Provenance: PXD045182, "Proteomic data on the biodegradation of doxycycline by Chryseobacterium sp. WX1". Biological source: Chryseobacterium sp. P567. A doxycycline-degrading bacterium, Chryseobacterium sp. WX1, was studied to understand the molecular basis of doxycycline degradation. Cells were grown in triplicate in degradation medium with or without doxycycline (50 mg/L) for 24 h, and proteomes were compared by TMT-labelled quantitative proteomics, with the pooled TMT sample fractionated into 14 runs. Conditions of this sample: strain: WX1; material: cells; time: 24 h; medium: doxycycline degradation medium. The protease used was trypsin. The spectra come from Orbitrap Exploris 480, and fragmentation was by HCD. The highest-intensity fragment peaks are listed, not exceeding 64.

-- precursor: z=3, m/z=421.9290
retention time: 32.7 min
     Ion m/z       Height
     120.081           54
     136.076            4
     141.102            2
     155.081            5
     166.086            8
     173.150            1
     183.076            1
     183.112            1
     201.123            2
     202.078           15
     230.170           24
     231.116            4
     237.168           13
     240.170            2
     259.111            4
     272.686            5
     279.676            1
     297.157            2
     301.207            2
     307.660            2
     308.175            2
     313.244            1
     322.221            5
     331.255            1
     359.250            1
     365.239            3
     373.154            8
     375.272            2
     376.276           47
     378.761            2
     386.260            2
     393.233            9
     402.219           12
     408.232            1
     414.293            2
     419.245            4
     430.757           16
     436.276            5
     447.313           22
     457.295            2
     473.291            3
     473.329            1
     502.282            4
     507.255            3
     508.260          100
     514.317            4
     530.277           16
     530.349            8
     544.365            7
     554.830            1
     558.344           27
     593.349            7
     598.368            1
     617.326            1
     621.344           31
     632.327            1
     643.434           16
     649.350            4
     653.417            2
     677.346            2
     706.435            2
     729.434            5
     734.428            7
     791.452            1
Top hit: [TMT6plex]-YDLLT[Dehydrated]AK[TMT6plex]
Confidence in the match: probable
Chemical formula: C54[13C]8H100N10[15N]2O15 | Monoisotopic mass: 1262.7640 Da | Precursor error: +0.9 ppm | Intensity explained: 54% | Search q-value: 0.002 | Protein match: GNAT family N-acetyltransferase (EU348_10545, A0A411DMJ9) | Observed mass: 1262.765 Da
Peak assignments: immonium Y at 136.076; int(T[Dehydrated]A) at 155.081; tag ion at 230.170; y4++ at 322.221; y1-NH3 at 359.250; a1 at 365.239; y1 at 376.276; y5++ at 378.761; b1 at 393.233; y6++ at 436.276; y2 at 447.313; b2 at 508.260; y3 at 530.349; a3 at 593.349; b3 at 621.344; y4 at 643.434; a4 at 706.435; b4 at 734.428